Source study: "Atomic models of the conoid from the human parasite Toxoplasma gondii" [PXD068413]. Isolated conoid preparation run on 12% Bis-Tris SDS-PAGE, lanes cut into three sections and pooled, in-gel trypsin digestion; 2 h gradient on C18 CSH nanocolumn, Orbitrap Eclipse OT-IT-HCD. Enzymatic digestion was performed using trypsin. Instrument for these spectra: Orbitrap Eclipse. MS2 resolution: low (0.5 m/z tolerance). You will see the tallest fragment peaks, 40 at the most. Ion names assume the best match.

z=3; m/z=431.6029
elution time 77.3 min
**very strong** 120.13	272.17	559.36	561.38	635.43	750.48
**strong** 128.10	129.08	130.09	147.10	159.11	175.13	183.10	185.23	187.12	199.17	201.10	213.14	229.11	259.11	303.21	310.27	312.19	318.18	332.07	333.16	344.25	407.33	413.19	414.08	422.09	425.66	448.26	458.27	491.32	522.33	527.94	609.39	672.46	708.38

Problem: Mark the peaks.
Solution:
175.13 y1 +R
272.17 y2 +P
201.10 y3 2+ +E
458.27 y4 +G
559.36 y5 +T
672.46 y6 +L
491.32 y9 2+ +LPV
213.14 b2 +IV
312.19 b3 +V
522.33 b5 +LP
407.33 b4-H2O
185.23 a2

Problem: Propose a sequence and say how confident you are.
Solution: IVVLPVLTGEPR
Conf.: very strong, 99%

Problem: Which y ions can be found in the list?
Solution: y1, y2, y3, y4, y5, y6 and y9.